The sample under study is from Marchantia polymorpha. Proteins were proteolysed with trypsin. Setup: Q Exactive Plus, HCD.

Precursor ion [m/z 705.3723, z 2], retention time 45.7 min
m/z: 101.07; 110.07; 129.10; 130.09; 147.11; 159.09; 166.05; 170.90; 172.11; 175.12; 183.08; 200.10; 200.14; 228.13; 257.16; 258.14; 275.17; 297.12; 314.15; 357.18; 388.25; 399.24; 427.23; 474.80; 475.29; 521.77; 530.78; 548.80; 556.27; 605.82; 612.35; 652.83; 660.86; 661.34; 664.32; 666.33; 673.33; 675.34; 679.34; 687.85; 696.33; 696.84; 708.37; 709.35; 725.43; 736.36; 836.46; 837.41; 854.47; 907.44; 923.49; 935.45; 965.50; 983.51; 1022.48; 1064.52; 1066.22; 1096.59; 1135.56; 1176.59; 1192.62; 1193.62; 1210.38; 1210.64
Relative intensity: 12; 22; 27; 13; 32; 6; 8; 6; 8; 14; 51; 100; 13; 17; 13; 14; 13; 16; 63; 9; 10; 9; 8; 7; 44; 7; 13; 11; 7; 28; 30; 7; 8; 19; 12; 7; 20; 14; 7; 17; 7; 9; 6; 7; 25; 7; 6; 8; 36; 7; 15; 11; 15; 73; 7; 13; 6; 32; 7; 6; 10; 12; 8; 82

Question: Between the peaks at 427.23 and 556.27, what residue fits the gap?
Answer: Gap of 129.04 observed, consistent with residue mass 129.04 for glutamate (E).

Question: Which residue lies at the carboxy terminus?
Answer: Lysine (K).

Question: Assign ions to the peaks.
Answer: 200.10 b2, 1210.64 y10, 983.51 y8, 314.15 b3, 183.08 b2-NH3, 475.29 y4, 854.47 y7, 147.11 y1, 1096.59 y9, 612.35 y5, 605.82 y10 2+, 129.10 y1-H2O, 725.43 y6, 110.07 Imm-H, 661.34 y11-NH3 2+, 228.13 int NL, 297.12 b3-NH3, 965.50 y8-H2O, 258.14 y2-NH3, 257.16 y2-H2O, 130.09 y1-NH3, 200.14 int NL-CO, 275.17 y2, 101.07 Imm-Q, 1193.62 y10-H2O 13C, 548.80 y9 2+, 935.45 b8, 388.25 y3, 1192.62 y10-H2O, 399.24 a4, 357.18 int NLE, 172.11 a2, 427.23 b4, 556.27 b5, 1135.56 b10, 1022.48 b9, 836.46 y7-H2O

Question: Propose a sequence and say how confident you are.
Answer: AQNLEELHSLQK
Estimated probability: 0.99
Other candidates: -

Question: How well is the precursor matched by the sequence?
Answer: The expected m/z is 705.3728, making the error -0.7 ppm.

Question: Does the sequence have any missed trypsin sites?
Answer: No.